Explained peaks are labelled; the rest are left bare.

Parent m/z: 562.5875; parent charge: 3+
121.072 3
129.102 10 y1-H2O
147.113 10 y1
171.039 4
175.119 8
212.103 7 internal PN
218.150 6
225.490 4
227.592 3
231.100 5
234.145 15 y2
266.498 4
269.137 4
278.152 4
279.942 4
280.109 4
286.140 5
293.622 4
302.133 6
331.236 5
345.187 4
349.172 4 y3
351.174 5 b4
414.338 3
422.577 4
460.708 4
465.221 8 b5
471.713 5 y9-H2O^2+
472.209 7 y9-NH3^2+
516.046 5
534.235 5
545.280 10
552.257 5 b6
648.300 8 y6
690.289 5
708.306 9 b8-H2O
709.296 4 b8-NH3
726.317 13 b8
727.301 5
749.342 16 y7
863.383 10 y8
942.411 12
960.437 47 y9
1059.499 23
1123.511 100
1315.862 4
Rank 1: HGGVNSSSPNTGNQDSK [almost certain]
PTMs: none
Molecular formula: C65H104N24O29
Precursor error: +0.3 ppm
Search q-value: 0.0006

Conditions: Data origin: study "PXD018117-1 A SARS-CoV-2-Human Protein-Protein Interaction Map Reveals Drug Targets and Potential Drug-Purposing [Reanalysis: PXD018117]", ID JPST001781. Proteins were digested with trypsin. Tandem mass spectra were obtained on Q Exactive Plus.